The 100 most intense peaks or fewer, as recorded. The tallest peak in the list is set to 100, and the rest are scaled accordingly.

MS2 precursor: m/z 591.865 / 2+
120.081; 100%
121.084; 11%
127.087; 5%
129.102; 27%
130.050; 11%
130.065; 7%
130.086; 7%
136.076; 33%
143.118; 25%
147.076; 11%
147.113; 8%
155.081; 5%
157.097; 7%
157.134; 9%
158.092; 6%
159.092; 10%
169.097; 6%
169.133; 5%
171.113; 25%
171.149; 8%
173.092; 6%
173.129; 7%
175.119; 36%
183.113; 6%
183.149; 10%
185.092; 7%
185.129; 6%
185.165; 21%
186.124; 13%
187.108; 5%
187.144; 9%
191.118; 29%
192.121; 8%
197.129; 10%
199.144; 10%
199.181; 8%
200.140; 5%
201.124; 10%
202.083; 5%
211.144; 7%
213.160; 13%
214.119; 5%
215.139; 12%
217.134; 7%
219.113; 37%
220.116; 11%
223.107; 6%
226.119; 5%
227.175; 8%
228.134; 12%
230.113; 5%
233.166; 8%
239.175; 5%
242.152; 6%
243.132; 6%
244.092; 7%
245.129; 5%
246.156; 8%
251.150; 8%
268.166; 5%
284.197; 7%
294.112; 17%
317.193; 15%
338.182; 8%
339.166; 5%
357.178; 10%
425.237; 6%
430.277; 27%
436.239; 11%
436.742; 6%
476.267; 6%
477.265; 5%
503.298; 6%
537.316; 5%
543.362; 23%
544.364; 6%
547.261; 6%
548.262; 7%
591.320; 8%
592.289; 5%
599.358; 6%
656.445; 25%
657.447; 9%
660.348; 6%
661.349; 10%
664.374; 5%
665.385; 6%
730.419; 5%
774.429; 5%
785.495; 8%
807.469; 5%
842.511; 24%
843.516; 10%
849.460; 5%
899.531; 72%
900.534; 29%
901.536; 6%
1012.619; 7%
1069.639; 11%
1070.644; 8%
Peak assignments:
  175.12 y1
  246.16 y2
  317.19 y3
  430.28 y4
  543.36 y5
  656.45 y6
  785.50 y7
  842.51 y8
  899.53 y9
  1012.62 y10
  1069.64 y11
  171.11 b2
  284.20 b3
  158.09 y1-NH3
  143.12 a2
  228.13 internal GLG
  244.09 internal GGE
  357.18 internal LGGE
  544.36 y5 M+1
  657.45 y6 M+1
  843.52 y8 M+1
  900.53 y9 M+1
  901.54 y9 M+2
  1070.64 y11 M+1
Proposed peptide: LGLGGELLLAAR [very strong, 99%]
Modified residues: none; Elemental formula: C53H95N15O15; Calculated monoisotopic mass: 1181.7132 Da; Cleavages seen: 11 of 11; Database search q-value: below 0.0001; From protein: Atypical kinase COQ8A, mitochondrial (Coq8a, Q60936); Location: 30-41; Organism: Mus musculus; Precursor neutral mass: 1181.715 Da; Order not fixed by the main ion series: none

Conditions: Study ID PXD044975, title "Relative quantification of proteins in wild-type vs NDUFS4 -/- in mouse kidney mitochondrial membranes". Taxon: Mus musculus. The study examines how loss of complex I subunit NDUFS4, in a mouse model of Leigh syndrome, affects complex I structure, assembly and function. This dataset gives label-free relative quantification of proteins in kidney mitochondrial membranes from wild-type and ndufs4 knockout littermates, with repeated injections of one sample per genotype. Kidney mitochondrial membranes (20 µg) digested with trypsin in 0.5% deoxycholate for 48 h; deoxycholate removed by ethyl acetate extraction; nano C18 reverse-phase LC, 84 min gradient; Q Exactive Plus, HCD top-10 DDA, label-free. Sample conditions: material: kidney mitochondrial membranes; genotype: wild type; health: healthy; time: age 4-5 weeks. Proteins were cut into peptides with trypsin. For these spectra the fragmentation method was HCD.